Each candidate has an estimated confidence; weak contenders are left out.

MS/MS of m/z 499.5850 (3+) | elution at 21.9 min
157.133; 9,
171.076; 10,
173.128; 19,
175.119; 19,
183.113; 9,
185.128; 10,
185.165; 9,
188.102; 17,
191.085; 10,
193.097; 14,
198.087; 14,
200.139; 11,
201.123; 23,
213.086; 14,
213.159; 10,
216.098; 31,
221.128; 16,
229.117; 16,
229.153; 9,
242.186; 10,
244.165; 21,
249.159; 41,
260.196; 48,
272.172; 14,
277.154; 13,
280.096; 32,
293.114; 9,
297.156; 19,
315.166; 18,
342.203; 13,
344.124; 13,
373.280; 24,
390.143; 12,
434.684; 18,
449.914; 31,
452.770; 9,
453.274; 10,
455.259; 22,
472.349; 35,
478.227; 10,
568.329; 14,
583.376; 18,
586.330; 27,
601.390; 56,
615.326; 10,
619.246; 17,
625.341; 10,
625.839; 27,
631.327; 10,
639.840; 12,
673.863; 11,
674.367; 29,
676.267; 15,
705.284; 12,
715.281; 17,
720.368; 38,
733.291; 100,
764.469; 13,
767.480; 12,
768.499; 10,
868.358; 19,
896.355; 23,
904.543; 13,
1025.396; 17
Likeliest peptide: SMREDGGYEVILK - 0.99
Calculated mass: 1495.7341 Da
Error: -0.6 ppm
Matched intensity: 36%
Bond coverage: 8 of 12
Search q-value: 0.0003
Neutral mass: 1495.733 Da
Residues the ladder does not order: S1-M2, R3-D5, L12-K13
Peak identities:
157.133; 9 (unassigned),
171.076; 10 (unassigned),
173.128; 19 (unassigned),
175.119; 19 (unassigned),
183.113; 9 (unassigned),
185.128; 10 (unassigned),
185.165; 9 (unassigned),
188.102; 17 (unassigned),
191.085; 10 (a2),
193.097; 14 (unassigned),
198.087; 14 (unassigned),
200.139; 11 (unassigned),
201.123; 23 (unassigned),
213.086; 14 (unassigned),
213.159; 10 (unassigned),
216.098; 31 (unassigned),
221.128; 16 (unassigned),
229.117; 16 (unassigned),
229.153; 9 (unassigned),
242.186; 10 (y2-H2O),
244.165; 21 (unassigned),
249.159; 41 (unassigned),
260.196; 48 (y2),
272.172; 14 (unassigned),
277.154; 13 (unassigned),
280.096; 32 (unassigned),
293.114; 9 (unassigned),
297.156; 19 (unassigned),
315.166; 18 (unassigned),
342.203; 13 (int(EVI)),
344.124; 13 (unassigned),
373.280; 24 (y3),
390.143; 12 (unassigned),
434.684; 18 (unassigned),
449.914; 31 (unassigned),
452.770; 9 (unassigned),
453.274; 10 (unassigned),
455.259; 22 (unassigned),
472.349; 35 (y4),
478.227; 10 (unassigned),
568.329; 14 (unassigned),
583.376; 18 (y5-H2O),
586.330; 27 (unassigned),
601.390; 56 (y5),
615.326; 10 (unassigned),
619.246; 17 (b5),
625.341; 10 (unassigned),
625.839; 27 (unassigned),
631.327; 10 (y11-NH3 2+),
639.840; 12 (y11 2+),
673.863; 11 (unassigned),
674.367; 29 (unassigned),
676.267; 15 (b6),
705.284; 12 (unassigned),
715.281; 17 (b7-H2O),
720.368; 38 (unassigned),
733.291; 100 (b7),
764.469; 13 (unassigned),
767.480; 12 (unassigned),
768.499; 10 (unassigned),
868.358; 19 (a8),
896.355; 23 (b8),
904.543; 13 (unassigned),
1025.396; 17 (b9)

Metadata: The biological source of the sample is Nicotiana benthamiana. The sample: material: leaf; treatment: vehicle (DMSO). Proteins were cut into peptides with trypsin. Data were collected with HCD fragmentation on Q Exactive.